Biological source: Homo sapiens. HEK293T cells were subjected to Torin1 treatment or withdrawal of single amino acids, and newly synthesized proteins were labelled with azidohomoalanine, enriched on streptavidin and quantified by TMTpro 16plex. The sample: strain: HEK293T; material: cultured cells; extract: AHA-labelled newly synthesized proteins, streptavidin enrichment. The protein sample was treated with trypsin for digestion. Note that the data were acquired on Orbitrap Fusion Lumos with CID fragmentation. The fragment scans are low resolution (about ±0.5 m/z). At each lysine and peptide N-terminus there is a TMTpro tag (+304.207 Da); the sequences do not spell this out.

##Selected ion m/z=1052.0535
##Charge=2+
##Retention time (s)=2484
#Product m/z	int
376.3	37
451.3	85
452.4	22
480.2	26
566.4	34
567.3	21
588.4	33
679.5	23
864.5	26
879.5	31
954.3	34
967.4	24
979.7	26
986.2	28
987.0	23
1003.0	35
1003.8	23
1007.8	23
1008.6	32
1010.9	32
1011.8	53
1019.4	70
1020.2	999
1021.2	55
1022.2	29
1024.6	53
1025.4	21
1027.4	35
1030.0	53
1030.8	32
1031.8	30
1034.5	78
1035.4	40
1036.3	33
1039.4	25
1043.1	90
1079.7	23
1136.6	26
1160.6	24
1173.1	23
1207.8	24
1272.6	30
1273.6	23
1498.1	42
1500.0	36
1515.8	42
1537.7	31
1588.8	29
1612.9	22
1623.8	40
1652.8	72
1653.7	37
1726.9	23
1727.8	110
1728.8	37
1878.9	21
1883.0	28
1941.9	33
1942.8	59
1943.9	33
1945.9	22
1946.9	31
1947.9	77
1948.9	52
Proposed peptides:
- WM[Oxidation]EEQAQ[Deamidated]SLIDK (0.70)
- WM[Oxidation]EEQ[Deamidated]AQSLIDK (0.10)
Peaks accounted for (top candidate):
mz,ion
451.3,y1+
566.4,y2+
679.5,y3+
879.5,y5+
1008.6,y6+
1079.7,y7+
1207.8,y8+
1612.9,y11+
1024.6,b5+
1537.7,b10+
1652.8,b11+
1043.1,p-H2O++
452.4,y1+ iso1
1653.7,b11+ iso1